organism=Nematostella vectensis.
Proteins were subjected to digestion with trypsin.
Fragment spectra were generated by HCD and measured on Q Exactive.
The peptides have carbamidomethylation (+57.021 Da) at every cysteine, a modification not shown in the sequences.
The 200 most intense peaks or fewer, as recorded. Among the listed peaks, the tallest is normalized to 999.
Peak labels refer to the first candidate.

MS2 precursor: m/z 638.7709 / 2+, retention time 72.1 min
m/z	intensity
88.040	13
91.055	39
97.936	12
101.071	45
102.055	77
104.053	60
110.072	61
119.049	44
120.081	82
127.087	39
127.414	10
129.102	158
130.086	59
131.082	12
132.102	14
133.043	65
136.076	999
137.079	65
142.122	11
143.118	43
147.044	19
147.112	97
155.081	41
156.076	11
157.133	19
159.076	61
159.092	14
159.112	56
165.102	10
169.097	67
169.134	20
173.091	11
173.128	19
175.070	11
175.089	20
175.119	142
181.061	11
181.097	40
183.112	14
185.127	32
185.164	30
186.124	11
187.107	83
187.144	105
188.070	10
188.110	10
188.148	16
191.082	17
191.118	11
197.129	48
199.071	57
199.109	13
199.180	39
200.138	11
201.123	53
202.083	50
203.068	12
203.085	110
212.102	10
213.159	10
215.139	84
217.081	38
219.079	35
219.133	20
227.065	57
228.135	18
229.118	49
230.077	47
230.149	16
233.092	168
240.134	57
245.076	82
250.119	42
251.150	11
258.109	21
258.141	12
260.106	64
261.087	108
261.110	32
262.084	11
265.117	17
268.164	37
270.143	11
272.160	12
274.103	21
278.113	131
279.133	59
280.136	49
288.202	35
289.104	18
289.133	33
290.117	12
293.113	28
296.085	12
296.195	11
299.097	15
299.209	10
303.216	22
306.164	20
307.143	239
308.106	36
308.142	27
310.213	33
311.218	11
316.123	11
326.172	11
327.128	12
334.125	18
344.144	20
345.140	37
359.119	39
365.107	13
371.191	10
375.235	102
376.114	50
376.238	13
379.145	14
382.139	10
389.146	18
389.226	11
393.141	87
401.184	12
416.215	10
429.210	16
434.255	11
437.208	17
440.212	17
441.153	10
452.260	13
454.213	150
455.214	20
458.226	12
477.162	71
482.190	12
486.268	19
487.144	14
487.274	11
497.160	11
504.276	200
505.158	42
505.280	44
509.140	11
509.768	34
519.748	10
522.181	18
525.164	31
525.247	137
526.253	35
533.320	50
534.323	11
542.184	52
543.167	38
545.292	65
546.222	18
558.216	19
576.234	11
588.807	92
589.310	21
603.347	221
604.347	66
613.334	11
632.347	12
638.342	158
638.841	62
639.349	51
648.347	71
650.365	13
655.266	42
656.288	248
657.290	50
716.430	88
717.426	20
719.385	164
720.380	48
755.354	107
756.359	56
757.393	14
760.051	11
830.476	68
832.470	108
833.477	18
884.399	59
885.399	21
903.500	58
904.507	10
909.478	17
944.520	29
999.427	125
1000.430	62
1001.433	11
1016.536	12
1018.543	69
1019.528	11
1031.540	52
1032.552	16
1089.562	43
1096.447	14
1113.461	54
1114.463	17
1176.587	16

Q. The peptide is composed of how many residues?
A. It contains 10 residues.

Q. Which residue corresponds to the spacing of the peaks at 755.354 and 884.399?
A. It works out to 129.045, which fits glutamate (E) (residue mass 129.043).

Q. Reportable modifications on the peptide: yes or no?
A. No, none to report.

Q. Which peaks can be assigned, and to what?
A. 136.076 Imm-Y, 656.288 y5, 307.143 y2, 129.102 y1-18, 454.213 y3, 525.247 y4, 278.113 b2, 999.427 y8, 261.087 b2-17, 755.354 y6, 147.112 y1, 393.141 b3, 120.081 Imm-F, 102.055 Imm-E, 137.079 Imm-Y 13C, 133.043 Imm-C(cam), 260.106 b2-18, 1000.430 y8 13C, 104.053 Imm-M, 130.086 y1-17, 884.399 y7, 756.359 y6 13C, 1113.461 y9, 376.114 b3-17, 657.290 y5 13C, 250.119 a2, 505.158 b4-17, 359.119 NDE internal, 526.253 y4 13C, 289.133 y2-18, 885.399 y7 13C, 344.144 DEV internal, 455.214 y3 13C, 522.181 b4, 1114.463 y9 13C, 1096.447 y9-17, 379.145 AFC internal, 88.040 Imm-D, 290.117 y2-17, 1001.433 y8 13C2

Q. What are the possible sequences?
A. YNDEVMAFCK, probability 99%

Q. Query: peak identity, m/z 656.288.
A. Ion: y5. m/z: 656.288. Corresponds to the last 5 residues (MAFCK), charge 1+.

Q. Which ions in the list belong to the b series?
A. b2, b3 and b4.

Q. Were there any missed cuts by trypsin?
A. No site was missed.